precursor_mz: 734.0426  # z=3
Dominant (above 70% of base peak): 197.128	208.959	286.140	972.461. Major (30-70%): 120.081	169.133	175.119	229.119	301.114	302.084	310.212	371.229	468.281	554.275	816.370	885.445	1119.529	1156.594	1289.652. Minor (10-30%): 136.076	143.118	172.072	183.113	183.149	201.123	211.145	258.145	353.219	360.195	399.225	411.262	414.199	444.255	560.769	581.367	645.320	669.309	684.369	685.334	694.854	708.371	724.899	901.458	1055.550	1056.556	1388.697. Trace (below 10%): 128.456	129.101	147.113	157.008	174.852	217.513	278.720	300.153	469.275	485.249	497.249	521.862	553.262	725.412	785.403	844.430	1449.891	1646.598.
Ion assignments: y1 +R 175.119 | y4 +GGA 360.195 | y5 +H 497.249 | y6 +G 554.275 | y7 +D 669.309 | y8 +F 816.370 | y10 +GV 972.461 | y11 +F 1119.529 | y13 +GL 1289.652 | y13++ 645.320 | y14 +V 1388.697 | y14++ 694.854 | y17++ +GEI 844.430 | y18++ +N 901.458 | b2 +ID 229.119 | b3 +G 286.140 | b4 +I 399.225 | b6-NH3 553.262 | a2 201.123 | a3 258.145 | a4 371.229 | int NG 172.072 | int GEI 300.153 | int NGE 301.114 | int INGE 414.199 | immonium F 120.081
Sequences that fit:
1) IDGINGEIVGLFGVFDGHGGAR 99%
Mods: none; Elemental formula: C98H150N28O30; Theoretical neutral mass: 2199.1073 Da; Cleavages seen: 14 of 21; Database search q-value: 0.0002; Neutral mass: 2199.106 Da; Order not shown by the fragments: I1-D2, G6-I8, G10-L11, G13-V14, G19-A21

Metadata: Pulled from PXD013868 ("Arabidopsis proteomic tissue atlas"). The sample was sourced from Arabidopsis thaliana. Conditions of this sample: strain: Columbia-0; genotype: wild type. Proteins were digested with trypsin. The instrument was Q Exactive HF, and the fragmentation method was HCD.